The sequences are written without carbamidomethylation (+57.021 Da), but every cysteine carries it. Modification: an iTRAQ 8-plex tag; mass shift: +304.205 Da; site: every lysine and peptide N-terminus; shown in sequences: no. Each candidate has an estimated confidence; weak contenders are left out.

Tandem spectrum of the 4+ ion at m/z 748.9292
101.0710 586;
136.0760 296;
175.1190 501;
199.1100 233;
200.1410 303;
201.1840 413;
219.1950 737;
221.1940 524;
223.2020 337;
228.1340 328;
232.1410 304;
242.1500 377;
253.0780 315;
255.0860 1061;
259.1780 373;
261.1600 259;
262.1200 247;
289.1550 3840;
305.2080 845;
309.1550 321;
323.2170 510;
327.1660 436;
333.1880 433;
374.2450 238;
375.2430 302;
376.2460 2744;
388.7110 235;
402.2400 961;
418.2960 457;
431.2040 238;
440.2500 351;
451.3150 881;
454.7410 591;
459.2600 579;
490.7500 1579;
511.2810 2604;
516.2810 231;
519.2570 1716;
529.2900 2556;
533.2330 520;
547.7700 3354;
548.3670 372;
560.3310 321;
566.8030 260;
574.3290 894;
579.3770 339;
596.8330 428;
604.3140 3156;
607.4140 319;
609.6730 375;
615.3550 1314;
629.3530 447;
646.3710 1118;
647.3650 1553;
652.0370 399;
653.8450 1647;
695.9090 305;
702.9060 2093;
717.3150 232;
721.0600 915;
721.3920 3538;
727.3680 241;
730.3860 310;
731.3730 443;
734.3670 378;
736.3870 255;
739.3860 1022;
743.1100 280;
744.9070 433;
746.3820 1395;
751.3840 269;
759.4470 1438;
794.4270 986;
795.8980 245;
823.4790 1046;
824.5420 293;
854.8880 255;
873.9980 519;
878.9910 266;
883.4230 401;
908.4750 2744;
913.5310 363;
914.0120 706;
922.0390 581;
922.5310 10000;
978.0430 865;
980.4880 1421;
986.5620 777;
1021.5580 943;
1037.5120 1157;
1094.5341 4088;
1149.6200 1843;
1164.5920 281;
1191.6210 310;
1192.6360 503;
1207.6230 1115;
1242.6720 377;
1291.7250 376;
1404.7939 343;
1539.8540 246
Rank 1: APSSFNLQPTQIIVVQNEDRK (strong)
Modifications: only the fixed ones | Chemical formula: C118[13C]14H218N36[15N]2O40 | Monoisotopic mass: 2991.6603 Da | Matched intensity: 40% | Backbone bonds with an ion: 15 of 20 | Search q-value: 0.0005 | Protein's organism: Phaeodactylum tricornutum
Peak identities:
  101.0710 Q immonium
  309.1550 internal QPT-H2O
  327.1660 internal QPT
  376.2460 b1
  440.2500 internal LQPT
  451.3150 y1
  533.2330 internal PSSFN
  560.3310 b3
  596.8330 y7++
  607.4140 y2
  615.3550 y13+++
  629.3530 b4-H2O
  646.3710 y8++
  647.3650 b4
  702.9060 y9++
  759.4470 y10++
  794.4270 b5
  823.4790 y11++
  873.9980 y12++
  908.4750 b6
  913.5310 y13-H2O++
  914.0120 y13-NH3++
  922.5310 y13++
  978.0430 y14-NH3++
  986.5620 y14++
  1021.5580 b7
  1149.6200 b8
  1192.6360 y7
  1291.7250 y8
  1404.7939 y9

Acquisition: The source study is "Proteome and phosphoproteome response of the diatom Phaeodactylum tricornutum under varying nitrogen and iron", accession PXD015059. The sample was taken from Phaeodactylum tricornutum. Recorded for this sample: material: cells. Digestion was done with trypsin. Note that the instrument was LTQ Orbitrap Velos.